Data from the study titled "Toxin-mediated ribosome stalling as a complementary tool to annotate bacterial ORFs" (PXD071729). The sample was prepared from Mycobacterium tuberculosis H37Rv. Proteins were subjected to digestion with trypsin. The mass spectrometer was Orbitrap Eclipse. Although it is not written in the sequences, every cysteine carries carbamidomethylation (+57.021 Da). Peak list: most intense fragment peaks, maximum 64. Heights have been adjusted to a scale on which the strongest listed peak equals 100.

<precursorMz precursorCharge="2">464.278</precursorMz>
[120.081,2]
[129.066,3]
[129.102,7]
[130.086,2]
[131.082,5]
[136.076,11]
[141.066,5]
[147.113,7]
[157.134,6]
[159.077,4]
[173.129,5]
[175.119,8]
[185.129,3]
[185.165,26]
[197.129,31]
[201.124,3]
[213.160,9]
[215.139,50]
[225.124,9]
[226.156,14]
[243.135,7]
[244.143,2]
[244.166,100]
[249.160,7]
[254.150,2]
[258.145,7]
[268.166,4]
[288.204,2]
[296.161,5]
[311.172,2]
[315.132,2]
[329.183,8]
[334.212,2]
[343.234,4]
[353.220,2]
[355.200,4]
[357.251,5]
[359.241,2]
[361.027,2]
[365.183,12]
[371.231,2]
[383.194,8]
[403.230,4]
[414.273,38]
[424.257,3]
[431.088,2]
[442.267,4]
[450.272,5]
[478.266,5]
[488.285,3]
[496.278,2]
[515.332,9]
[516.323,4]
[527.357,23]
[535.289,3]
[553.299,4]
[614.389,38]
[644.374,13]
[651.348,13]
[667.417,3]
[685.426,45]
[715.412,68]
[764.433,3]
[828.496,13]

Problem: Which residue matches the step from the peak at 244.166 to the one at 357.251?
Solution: The distance between the peaks is 113.085, which fits the residue mass of leucine or isoleucine (L/I), 113.084.

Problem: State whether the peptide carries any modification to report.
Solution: Modifications to report: none.

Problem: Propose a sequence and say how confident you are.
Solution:
* ELASLGLPK, almost certain

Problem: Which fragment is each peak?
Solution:
ion	m/z
y1-H2O	129.102
y1-NH3	130.086
internal-AS-CO	131.082
internal-AS-H2O	141.066
y1	147.113
internal-LA-CO	157.134
internal-AS	159.077
internal-SL-CO	173.129
internal-LA	185.129
internal-SL	201.124
a2	215.139
b2-H2O	225.124
y2-H2O	226.156
b2	243.135
y2	244.166
internal-SLG	258.145
internal-GLP	268.166
b3-H2O	296.161
internal-ASLG	329.183
y7-H2O++	334.212
y3	357.251
internal-SLGL	371.231
b4-H2O	383.194
y4	414.273
b5-H2O	496.278
y5	527.357
b6-H2O	553.299
y6	614.389
y7-H2O	667.417
y7	685.426
Likely also present: VLAENLLR, 2+, precursor 464.29. Ions: y1 175.119, b2 213.160, y2 288.204, y4 515.332, y5 644.374, y6 715.412, y7 828.496